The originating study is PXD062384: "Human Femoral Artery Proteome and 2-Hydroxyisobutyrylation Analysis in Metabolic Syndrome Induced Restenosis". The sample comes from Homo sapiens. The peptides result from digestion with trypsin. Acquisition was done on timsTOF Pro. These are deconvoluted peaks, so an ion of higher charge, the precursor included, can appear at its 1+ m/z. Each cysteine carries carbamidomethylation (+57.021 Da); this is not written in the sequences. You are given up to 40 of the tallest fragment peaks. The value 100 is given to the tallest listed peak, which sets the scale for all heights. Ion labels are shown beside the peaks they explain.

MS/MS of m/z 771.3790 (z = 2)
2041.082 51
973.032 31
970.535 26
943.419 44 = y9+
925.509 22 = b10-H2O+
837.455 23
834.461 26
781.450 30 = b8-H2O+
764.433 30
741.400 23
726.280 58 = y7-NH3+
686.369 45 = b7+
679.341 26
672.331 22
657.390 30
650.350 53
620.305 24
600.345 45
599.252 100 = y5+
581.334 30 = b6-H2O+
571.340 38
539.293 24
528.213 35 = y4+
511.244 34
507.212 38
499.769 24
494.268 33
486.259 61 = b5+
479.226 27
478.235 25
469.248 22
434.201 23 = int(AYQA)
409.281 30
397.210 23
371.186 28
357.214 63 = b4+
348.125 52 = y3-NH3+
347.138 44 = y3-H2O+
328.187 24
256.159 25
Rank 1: AALTELSLGSAYQAM(+15.99) - 90%
PTMs: oxidation on M15; Formula: C66H108N16O24S; Explained intensity: 43%; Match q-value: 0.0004; Precursor neutral mass: 1540.743 Da; Specificity: one end was not made by the enzyme